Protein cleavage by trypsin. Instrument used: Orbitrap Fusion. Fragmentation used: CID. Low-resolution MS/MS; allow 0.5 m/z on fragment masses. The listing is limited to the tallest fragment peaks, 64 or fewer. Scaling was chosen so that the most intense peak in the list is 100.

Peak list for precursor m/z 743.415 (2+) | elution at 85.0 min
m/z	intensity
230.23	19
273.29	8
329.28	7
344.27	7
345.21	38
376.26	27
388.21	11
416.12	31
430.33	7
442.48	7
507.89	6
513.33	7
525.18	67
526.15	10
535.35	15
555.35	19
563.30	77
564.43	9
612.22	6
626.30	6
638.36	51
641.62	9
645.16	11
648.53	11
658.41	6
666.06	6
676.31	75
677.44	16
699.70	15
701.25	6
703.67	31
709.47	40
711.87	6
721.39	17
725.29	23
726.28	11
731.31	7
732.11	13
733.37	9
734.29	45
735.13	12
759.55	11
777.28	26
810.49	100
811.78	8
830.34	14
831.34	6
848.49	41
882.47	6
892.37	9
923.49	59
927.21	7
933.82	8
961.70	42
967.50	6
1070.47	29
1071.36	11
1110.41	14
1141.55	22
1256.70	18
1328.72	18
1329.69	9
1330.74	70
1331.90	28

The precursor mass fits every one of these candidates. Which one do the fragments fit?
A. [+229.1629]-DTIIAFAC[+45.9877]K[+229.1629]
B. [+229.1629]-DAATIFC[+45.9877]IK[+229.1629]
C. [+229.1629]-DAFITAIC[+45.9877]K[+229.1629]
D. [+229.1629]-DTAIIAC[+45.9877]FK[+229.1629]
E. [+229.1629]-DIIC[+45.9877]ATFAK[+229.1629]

Candidate C, [+229.1629]-DAFITAIC[+45.9877]K[+229.1629].

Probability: 99%
Peak assignments: [(376.26, "y(1)"), (525.18, "y(2)"), (638.36, "y(3)"), (709.47, "y(4)"), (810.49, "y(5)"), (923.49, "y(6)"), (1070.47, "y(7)"), (1141.55, "y(8)"), (345.21, "b(1)"), (416.12, "b(2)"), (563.30, "b(3)"), (676.31, "b(4)"), (777.28, "b(5)"), (848.49, "b(6)"), (961.70, "b(7)"), (1110.41, "b(8)"), (658.41, "b(4)-H2O"), (759.55, "b(5)-H2O"), (830.34, "b(6)-H2O"), (388.21, "a(2)"), (535.35, "a(3)"), (734.29, "prec-H2O^2+"), (526.15, "y(2) isotope"), (564.43, "b(3) isotope"), (677.44, "b(4) isotope"), (831.34, "b(6)-H2O isotope"), (1071.36, "y(7) isotope")]